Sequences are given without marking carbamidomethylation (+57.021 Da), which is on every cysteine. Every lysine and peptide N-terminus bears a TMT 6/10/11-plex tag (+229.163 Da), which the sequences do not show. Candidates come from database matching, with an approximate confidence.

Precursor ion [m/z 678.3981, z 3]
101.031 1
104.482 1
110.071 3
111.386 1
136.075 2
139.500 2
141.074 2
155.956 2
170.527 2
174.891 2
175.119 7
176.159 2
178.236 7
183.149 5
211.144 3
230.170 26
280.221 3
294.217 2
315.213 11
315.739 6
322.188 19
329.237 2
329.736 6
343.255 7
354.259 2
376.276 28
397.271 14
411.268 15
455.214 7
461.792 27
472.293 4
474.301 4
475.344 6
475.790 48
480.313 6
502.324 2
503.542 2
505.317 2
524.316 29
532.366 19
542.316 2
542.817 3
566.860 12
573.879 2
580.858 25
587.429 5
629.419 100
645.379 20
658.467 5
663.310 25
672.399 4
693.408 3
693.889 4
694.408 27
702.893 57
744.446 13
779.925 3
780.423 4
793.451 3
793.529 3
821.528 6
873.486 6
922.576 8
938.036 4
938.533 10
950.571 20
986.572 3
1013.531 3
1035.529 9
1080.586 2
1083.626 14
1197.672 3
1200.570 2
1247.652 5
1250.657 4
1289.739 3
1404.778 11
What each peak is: y(1) +K = 376.276; y(2) +V = 475.344; y(3) +G = 532.366; y(4) +P = 629.419; y(4) 2+ = 315.213; y(5) +D = 744.446; y(6) +E = 873.486; y(7) +L = 986.572; y(8) +P = 1083.626; y(8) 2+ = 542.316; b(1) +K = 587.429; b(1) 2+ = 294.217; b(2) +A = 658.467; b(2) 2+ = 329.736; b(3) +Y = 821.528; b(3) 2+ = 411.268; b(4) +E = 950.571; b(4) 2+ = 475.790; b(5) 2+ +P = 524.316; b(6) 2+ +L = 580.858; b(7) 2+ +E = 645.379; b(8) +D = 1404.778; b(8) 2+ = 702.893; b(10) 2+ +PG = 779.925; b(8)-H2O 2+ = 693.889; a(3) = 793.529; a(4) = 922.576; parent-H2O 3+ = 672.399; internal-PL-CO = 183.149; internal-PL = 211.144; internal-PLED = 455.214; Imm-Y = 136.075; cleaved tag = 230.170; y(8) 2+ M+1 = 542.817; b(10) 2+ M+1 = 780.423
Putative peptide: KAYEPLEDPGVK
Conf.: very strong, 99%
Also possible: none found
PTMs: only the fixed ones
Monoisotopic mass: 2032.1813 Da
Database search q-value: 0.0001
Protein: Transaldolase (TALDO1, A0ABI7W701)
Position in protein: 231-242
Taxon: Felis catus
Measured neutral mass: 2032.172 Da
Order not fixed by the main ion series: none

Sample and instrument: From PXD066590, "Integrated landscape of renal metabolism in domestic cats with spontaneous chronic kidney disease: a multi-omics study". Origin (species): Felis catus. Recorded for this sample: material: kidney medulla. The proteins had been digested by trypsin. The instrument used was Orbitrap Fusion Lumos.